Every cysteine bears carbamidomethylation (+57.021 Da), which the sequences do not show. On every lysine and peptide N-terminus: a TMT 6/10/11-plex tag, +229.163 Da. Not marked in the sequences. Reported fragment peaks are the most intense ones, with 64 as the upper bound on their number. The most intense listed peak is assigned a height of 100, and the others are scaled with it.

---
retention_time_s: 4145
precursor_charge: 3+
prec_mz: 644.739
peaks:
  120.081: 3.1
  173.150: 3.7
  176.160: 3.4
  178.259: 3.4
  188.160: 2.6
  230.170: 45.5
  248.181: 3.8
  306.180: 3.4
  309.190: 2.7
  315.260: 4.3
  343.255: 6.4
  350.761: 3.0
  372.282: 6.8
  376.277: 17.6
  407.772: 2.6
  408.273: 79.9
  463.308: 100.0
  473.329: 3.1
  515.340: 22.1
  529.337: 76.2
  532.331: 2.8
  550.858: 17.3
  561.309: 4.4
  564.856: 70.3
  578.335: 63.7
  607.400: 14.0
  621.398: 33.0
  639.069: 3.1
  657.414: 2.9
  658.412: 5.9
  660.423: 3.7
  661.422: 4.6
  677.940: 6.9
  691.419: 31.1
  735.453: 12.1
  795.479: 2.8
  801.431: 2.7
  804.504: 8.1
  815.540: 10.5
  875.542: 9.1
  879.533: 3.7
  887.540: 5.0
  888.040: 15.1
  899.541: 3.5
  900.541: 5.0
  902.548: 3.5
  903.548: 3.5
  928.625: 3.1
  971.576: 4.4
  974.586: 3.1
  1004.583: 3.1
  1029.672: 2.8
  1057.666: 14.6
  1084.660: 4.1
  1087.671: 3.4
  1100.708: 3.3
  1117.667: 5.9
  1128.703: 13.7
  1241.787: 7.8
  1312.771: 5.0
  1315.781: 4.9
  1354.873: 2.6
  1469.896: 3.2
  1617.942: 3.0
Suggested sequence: LKDLEALLN[Deamidated]SK
Reliability: 0.99
Molecular formula: C79[13C]12H157N16[15N]3O25 | Calculated monoisotopic mass: 1931.1912 Da | Intensity explained: 78% | Bond coverage: 10 of 10 | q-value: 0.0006 | Observed mass: 1931.195 Da | Order not shown by the fragments: none
Peak assignments: cleaved tag (230.170), a1 (315.260), b1 (343.255), b2^2 (350.761), y1 (376.277), b3^2 (408.273), y2 (463.308), b5^2 (529.337), y3-17 (561.309), b6^2 (564.856), y3 (578.335), b7^2 (621.398), precursor-17^3 (639.069), b8^2 (677.940), y4 (691.419), b9^2 (735.453), y10^2 (795.479), y5 (804.504), b3 (815.540), y6 (875.542), b4 (928.625), y7 (1004.583), a5 (1029.672), b5 (1057.666), a6 (1100.708), y8 (1117.667), b6 (1128.703), b7 (1241.787), b8 (1354.873), b9 (1469.896)

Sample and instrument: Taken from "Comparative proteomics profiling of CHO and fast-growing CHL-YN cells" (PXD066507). The sample comes from Cricetulus griseus. The sample: tmt channels: CHO-K1-IgG cells, CHL-YN-IgG cells, lung tissue (triplicates); fraction: 12. Cleaved with trypsin. The peptide ions were fragmented by HCD; the mass spectrometer was Orbitrap Fusion Lumos.